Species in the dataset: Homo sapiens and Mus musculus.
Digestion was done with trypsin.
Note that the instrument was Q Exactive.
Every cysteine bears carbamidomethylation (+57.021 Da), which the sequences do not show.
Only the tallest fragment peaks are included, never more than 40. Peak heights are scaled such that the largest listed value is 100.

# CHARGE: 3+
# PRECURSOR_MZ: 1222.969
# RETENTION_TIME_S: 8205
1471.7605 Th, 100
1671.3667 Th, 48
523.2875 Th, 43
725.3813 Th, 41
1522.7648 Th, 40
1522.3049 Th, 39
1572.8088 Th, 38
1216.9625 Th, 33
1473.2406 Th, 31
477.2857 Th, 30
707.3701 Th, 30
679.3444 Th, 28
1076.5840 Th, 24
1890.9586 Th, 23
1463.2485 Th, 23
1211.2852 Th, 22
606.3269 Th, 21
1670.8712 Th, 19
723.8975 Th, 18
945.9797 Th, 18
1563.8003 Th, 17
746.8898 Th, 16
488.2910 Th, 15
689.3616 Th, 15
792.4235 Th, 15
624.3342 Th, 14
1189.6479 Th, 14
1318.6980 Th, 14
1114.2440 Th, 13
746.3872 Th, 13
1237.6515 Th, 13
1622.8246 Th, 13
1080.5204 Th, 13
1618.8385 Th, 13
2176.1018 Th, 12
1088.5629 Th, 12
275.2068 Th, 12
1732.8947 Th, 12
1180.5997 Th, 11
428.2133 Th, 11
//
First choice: [Gln->pyro-Glu]-QSKPVTTPEEIAQVATISANGDKEIGNIISDAMKK - 99%
PTMs: cyclisation to pyroglutamate on the N-terminus | Intensity explained: 84% | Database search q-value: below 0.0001 | Source protein: 60 kDa heat shock protein, mitochondrial (HSPD1, P10809) | Residues: 158-192 | Order not fixed by the main ion series: Q1-K3, P4-V5, P8-E10, A12-V14, A15-I17, S18-A19, G21-D22, G26-I28, S30-D31, A32-M33
Fragment annotation: 275.2068 -> y2+, 477.2857 -> y4+, 523.2875 -> b5+, 606.3269 -> b6-H2O+, 624.3342 -> b6+, 679.3444 -> y6+, 707.3701 -> b7-H2O+, 723.8975 -> y13++, 725.3813 -> b7+, 746.3872 -> b14++, 746.8898 -> b14++ iso1, 792.4235 -> y7+, 945.9797 -> y18++, 1076.5840 -> y10+, 1080.5204 -> b10+, 1088.5629 -> y21++, 1114.2440 -> y32+++, 1189.6479 -> y11+, 1216.9625 -> parent-H2O+++, 1237.6515 -> y24++, 1318.6980 -> y12+, 1463.2485 -> y28-NH3++, 1471.7605 -> y28++, 1522.3049 -> y29++, 1563.8003 -> y30-H2O++, 1572.8088 -> y30++, 1618.8385 -> y15+, 1622.8246 -> b32-NH3++, 1670.8712 -> y32++, 1671.3667 -> y32++ iso1, 1732.8947 -> y16+, 1890.9586 -> y18+, 2176.1018 -> y21+